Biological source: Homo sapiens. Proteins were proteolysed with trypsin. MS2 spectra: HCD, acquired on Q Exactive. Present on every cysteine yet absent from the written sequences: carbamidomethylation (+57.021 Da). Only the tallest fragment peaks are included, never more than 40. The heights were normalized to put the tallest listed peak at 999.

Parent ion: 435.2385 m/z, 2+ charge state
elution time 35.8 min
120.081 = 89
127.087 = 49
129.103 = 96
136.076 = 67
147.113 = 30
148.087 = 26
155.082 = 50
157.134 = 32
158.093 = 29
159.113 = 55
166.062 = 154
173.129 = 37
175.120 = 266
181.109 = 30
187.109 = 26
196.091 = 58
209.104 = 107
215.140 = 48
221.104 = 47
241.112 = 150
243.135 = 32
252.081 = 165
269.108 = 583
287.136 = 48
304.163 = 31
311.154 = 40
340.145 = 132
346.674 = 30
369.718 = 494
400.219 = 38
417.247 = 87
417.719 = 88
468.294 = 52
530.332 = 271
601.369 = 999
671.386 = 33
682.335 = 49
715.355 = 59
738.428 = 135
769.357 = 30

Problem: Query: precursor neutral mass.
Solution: Multiplying (m/z − 1.00728) by 2 gives a neutral mass of 868.462 Da.

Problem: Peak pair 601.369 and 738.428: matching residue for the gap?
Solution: Observed 137.059, residue mass 137.059, matched to histidine (H).

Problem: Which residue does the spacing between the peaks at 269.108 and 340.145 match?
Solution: Gap of 71.037 observed, consistent with residue mass 71.037 for alanine (A).

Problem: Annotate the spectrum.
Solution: y1 175.120; y2 304.163; y3 417.247; y4 530.332; y5 601.369; y6 738.428; y6++ 369.718; b2 269.108; b3 340.145; y1-NH3 158.093; y2-NH3 287.136; y3-NH3 400.219; a2 241.112; internal HA-CO 181.109; internal HA 209.104; internal IE-CO 215.140; internal IE 243.135

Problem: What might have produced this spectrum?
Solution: MHAIIER [very high, 99%]

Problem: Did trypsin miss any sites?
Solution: Missed cleavages: none.

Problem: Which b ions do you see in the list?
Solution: b2 and b3.

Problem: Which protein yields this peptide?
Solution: Splicing factor, suppressor of white-apricot homolog (SFSWAP, Q12872), residues 208 to 214.

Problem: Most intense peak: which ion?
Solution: What appears at m/z 601.369 is y5, namely the last 5 residues (AIIER), charge 1+.